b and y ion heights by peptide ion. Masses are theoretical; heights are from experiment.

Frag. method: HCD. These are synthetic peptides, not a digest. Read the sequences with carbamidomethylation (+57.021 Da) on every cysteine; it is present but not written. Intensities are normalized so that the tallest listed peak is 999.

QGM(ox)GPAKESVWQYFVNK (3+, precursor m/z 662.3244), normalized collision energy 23
147.113	100	y1
186.087	50	b2
261.156	250	y2
333.123	50	b3
360.224	150	y3
399.711	50	y6^2+
451.705	50	b9^2+
492.751	799	y7^2+
501.240	150	b10^2+
507.293	300	y4
594.279	150	b11^2+
650.322	200	y10^2+
658.309	150	b12^2+
670.356	999	y5
714.370	100	y11^2+
739.840	50	b13^2+
798.414	849	y6
813.375	50	b14^2+
826.925	350	y14^2+
900.443	150	y15^2+
928.954	150	y16^2+
1001.472	200	b10
1083.562	50	y8

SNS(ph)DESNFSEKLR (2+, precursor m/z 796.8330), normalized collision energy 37
175.119	490	y1
202.082	290	b2
288.203	250	y2
416.298	280	y3
447.246	70	y7^2+
545.341	230	y4
555.283	110	y9^2+
632.373	679	y5
779.441	529	y6
893.484	519	y7
980.516	999	y8
1109.559	370	y9
1224.585	240	y10

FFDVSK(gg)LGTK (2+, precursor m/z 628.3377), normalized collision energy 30
147.113	70	y1
248.160	20	y2
295.144	200	b2
305.182	120	y3
410.171	360	b3
418.266	140	y4
423.756	10	y7^2+
509.239	30	b4
554.803	100	y9^2+
660.404	90	y5
747.436	480	y6
838.409	20	b6
846.504	240	y7
951.493	30	b7
961.531	999	y8
1108.600	150	y9

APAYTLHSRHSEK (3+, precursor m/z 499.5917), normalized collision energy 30
147.113	58	y1
169.097	209	b2
240.134	46	b3
363.187	23	y3
440.723	35	y7^2+
497.265	70	y8^2+
500.246	244	y4
547.789	198	y9^2+
611.310	23	b11^2+
629.320	488	y10^2+
656.347	151	y5
664.839	999	y11^2+
675.831	267	b12^2+
713.365	290	y12^2+
743.379	46	y6
880.438	70	y7

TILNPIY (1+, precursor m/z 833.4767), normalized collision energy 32
182.081	20	y1
215.139	589	b2
295.165	140	y2
328.223	240	b3
392.218	999	y3
442.266	170	b4
506.261	140	y4
539.319	140	b5
652.403	20	b6